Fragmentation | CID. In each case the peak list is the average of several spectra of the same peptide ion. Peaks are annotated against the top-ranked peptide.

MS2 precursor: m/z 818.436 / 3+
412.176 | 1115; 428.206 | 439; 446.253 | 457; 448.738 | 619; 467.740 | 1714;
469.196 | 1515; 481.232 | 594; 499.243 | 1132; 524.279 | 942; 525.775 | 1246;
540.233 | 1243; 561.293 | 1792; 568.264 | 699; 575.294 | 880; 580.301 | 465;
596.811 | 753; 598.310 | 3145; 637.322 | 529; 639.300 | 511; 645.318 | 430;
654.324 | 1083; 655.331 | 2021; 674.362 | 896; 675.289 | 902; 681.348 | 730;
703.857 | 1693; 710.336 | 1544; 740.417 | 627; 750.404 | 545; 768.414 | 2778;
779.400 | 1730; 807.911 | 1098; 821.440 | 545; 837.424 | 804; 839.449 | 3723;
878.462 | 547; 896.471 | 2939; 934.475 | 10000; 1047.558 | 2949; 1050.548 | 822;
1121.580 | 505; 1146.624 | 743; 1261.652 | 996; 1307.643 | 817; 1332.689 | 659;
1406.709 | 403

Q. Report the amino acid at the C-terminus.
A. Lysine, symbol K.

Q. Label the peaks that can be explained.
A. 446.253: y(4), 575.294: y(5), 674.362: y(6), 837.424: y(7), 934.475: y(8), 467.740: y(8)++, 1047.558: y(9), 524.279: y(9)++, 1146.624: y(10), 1261.652: y(11), 1332.689: y(12), 779.400: y(15)++, 807.911: y(16)++, 428.206: b(5), 499.243: b(6), 598.310: b(7), 655.331: b(8), 768.414: b(9), 839.449: b(10), 896.471: b(11), 1050.548: b(13), 1121.580: b(14), 1307.643: b(16), 1406.709: b(17), 481.232: b(6)-H2O, 580.301: b(7)-H2O, 637.322: b(8)-H2O, 750.404: b(9)-H2O, 821.440: b(10)-H2O, 878.462: b(11)-H2O, 740.417: a(9), 412.176: internal PGAAD, 675.289: internal PYVEAD

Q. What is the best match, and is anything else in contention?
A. PTAASAVGLAGPGAADVLPYVEADLK
Estimated probability: 99%
Also possible: none in contention

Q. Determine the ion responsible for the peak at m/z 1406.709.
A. mz=1406.709; ion=b(17); description=the first 17 residues (PTAASAVGLAGPGAADV), charge 1+

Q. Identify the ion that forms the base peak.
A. m/z 934.475, ion y(8), the last 8 residues (PYVEADLK), charge 1+.

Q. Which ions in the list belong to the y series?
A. y4, y5, y6, y7, y8, y9, y10, y11, y12, y15 and y16.

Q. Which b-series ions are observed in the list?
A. b5, b6, b7, b8, b9, b10, b11, b13, b14, b16 and b17.